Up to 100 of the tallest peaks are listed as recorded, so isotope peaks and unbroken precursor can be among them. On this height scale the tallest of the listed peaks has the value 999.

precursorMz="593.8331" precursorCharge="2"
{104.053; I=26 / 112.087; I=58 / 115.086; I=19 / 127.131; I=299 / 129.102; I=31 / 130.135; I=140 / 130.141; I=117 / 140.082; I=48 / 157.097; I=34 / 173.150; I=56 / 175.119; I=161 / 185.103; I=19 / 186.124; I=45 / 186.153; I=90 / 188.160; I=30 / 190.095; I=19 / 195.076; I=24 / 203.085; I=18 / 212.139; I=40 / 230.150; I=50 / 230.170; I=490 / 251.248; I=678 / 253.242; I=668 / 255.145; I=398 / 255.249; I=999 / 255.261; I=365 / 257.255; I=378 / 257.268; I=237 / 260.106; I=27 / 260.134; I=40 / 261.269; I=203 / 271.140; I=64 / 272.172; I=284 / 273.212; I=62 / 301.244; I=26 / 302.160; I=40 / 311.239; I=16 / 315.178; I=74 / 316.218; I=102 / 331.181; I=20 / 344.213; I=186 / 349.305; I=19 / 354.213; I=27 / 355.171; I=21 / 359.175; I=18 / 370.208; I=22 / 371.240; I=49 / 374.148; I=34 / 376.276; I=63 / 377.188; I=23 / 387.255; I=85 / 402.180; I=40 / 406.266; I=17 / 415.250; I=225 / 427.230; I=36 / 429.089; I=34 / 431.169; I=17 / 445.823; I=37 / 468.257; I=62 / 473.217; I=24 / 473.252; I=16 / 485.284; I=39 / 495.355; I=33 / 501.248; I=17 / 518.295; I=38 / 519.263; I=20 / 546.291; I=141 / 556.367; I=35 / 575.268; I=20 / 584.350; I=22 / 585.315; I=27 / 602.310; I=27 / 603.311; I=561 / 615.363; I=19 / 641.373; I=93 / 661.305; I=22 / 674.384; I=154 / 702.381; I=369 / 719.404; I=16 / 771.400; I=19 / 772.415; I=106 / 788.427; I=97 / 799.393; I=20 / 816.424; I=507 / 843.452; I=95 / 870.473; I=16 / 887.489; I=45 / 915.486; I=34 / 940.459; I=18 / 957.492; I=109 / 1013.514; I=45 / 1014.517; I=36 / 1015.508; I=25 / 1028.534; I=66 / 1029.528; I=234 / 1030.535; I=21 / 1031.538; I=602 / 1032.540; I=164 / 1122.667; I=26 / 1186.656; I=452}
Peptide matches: {"(+229.16)-NAMGVNVPR": "very high"}
Monoisotopic mass: 1185.6491 Da
Precursor mass error: +2.1 ppm
Cleavages seen: 8 of 8
Residues the ladder does not order: none
Explained peaks: 104.053 is Imm-M; 112.087 is Imm-R-NH3; 127.131 is reporter; 130.135 is reporter; 130.141 is reporter; 175.119 is y1; 230.170 is cleaved tag; 255.145 is y2-NH3; 260.106 is int. AMG; 271.140 is int. GVN; 272.172 is y2; 316.218 is a1; 344.213 is b1; 354.213 is y3-NH3; 359.175 is int. AMGV; 370.208 is int. GVNV; 371.240 is y3; 387.255 is a2; 402.180 is int. MGVN; 415.250 is b2; 468.257 is y4-NH3; 485.284 is y4; 518.295 is a3; 546.291 is b3; 584.350 is y5; 585.315 is p-NH3²⁺; 603.311 is b4; 641.373 is y6; 674.384 is a5; 702.381 is b5; 772.415 is y7; 788.427 is a6; 799.393 is b6-NH3; 816.424 is b6; 843.452 is y8; 915.486 is b7; 1186.656 is p

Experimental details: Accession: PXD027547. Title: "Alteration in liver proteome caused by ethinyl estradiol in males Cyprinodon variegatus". Species: Cyprinodon variegatus. Recorded for this sample: run type: fraction series; material: liver; sex: male; TMT mix: 5 ethinyl estradiol 100 ng/L pools and 5 solvent control (DMSO) pools; time: 7 days exposure. Enzymatic digestion was performed using trypsin. Mass spectrometer used: LTQ Orbitrap Elite.